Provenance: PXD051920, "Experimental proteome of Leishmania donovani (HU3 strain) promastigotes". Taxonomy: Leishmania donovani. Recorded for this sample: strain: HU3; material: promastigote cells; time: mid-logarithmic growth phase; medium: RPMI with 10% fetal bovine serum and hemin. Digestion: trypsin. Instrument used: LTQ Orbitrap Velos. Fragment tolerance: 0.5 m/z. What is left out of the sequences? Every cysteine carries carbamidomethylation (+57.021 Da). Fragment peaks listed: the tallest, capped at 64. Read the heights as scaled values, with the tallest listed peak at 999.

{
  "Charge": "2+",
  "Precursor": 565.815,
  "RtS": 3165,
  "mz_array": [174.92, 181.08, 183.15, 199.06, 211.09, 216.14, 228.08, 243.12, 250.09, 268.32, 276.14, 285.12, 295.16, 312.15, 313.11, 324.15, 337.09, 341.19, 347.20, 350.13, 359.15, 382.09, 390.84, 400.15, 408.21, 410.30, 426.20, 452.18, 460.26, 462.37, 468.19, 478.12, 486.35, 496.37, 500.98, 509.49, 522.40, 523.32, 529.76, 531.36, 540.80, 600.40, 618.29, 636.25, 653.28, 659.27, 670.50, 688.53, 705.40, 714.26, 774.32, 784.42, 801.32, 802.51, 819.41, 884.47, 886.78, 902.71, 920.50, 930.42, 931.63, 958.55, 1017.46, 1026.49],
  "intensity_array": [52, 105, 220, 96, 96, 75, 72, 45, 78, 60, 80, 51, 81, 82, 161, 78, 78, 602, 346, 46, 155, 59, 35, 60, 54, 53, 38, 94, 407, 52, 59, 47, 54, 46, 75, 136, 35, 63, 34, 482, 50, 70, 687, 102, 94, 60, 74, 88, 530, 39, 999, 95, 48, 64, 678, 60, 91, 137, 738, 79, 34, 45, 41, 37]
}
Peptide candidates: {"LPTNSSAIATR": "almost certain"}
Modified residues: none | Bonds covered: 9 of 10 | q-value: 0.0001 | Order not fixed by the main ion series: T10-R11
Peak assignments:
m/z 920.50: y9
m/z 618.29: y6
m/z 819.41: y8
m/z 705.40: y7
m/z 531.36: y5
m/z 460.26: y4
m/z 347.20: y3
m/z 183.15: a2
m/z 509.49: y10^2
m/z 211.09: b2
m/z 784.42: b8
m/z 653.28: b7-H2O
m/z 312.15: b3
m/z 295.16: b3-NH3
m/z 276.14: y2
m/z 408.21: b4-H2O
m/z 410.30: y8^2
m/z 801.32: y8-H2O
m/z 1017.46: y10
m/z 426.20: b4